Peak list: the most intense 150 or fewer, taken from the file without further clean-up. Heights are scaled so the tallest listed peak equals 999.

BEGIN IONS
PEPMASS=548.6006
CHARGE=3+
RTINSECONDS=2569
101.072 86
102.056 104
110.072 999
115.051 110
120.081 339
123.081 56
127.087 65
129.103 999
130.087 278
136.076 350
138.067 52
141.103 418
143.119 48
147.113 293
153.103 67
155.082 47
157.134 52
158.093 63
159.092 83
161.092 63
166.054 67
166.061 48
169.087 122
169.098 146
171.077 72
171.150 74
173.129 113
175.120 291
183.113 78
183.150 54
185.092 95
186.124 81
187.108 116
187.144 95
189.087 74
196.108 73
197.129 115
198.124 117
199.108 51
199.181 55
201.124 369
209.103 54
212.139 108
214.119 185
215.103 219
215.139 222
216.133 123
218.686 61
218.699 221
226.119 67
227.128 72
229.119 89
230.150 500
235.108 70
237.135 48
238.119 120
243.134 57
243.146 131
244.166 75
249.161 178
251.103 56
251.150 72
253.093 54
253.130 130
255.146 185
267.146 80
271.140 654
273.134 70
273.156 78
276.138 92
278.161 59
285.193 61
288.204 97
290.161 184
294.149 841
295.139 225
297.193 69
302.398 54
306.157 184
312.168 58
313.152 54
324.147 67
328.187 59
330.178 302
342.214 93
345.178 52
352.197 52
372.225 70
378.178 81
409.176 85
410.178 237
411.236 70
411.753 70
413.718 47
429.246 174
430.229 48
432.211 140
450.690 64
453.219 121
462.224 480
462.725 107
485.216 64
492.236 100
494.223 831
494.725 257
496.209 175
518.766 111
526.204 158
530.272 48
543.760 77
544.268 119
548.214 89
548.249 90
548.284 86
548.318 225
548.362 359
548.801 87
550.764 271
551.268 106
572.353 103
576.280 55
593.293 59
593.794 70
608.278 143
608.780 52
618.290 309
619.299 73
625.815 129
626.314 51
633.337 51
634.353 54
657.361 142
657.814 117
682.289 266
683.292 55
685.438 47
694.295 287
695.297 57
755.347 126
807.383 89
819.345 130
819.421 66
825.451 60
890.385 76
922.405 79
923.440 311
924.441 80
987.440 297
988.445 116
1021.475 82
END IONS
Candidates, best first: {"SK(gg)VDIPAHWSDM(ox)K": "99%"}
Matched intensity: 51% | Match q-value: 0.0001 | Protein: Protein mono-ADP-ribosyltransferase PARP14 (PARP14, Q460N5) | Protein's organism: Homo sapiens | Observed mass: 1642.780 Da | Residues the ladder does not order: S1-K2
Peak annotations:
y1	147.113
y2	294.149
y3	409.176
y4	496.209
y5	682.289
y6	819.345
y6++	410.178
y7	890.385
y8	987.440
y8++	494.223
y9++	550.764
y10++	608.278
y11++	657.814
b2	330.178
b3	429.246
b4	544.268
b5	657.361
b7	825.451
y1-H2O	129.103
y1-NH3	130.087
y2-CH4SO	230.150
y2-H2O	276.138
y3-CH4SO	345.178
y4-CH4SO	432.211
y5-CH4SO	618.290
y6-CH4SO	755.347
y6-CH4SO++	378.178
y8-CH4SO	923.440
y8-CH4SO++	462.224
y8-H2O++	485.216
y9-CH4SO++	518.766
y10-CH4SO++	576.280
y11-CH4SO++	625.815
b2-H2O	312.168
b2-NH3	313.152
b3-H2O	411.236
internal PAH	306.157
internal VDI	328.187
internal PAHW	492.236
internal HWSD	526.204
internal PAHWSD	694.295
immonium H	110.072
immonium W	159.092
y8-CH4SO++ isotope	462.725
y8++ isotope	494.725
y9++ isotope	551.268
y10++ isotope	608.780
y5-CH4SO isotope	619.299
y11-CH4SO++ isotope	626.314
y5 isotope	683.292
internal PAHWSD isotope	695.297
y8-CH4SO isotope	924.441
y8 isotope	988.445

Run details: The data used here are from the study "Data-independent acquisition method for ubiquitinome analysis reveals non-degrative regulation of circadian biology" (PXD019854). Taxonomy: Homo sapiens. Sample conditions: strain: U2OS; material: cells; treatment: MG132 (proteasome inhibitor); dose: 10 µM; time: 4 h; medium: DMEM with 10% fetal bovine serum; extract: diGly (K-ε-GG) antibody enrichment; fraction: pool P2. Enzymatic digestion was performed using trypsin. Data were collected with HCD fragmentation on Q Exactive.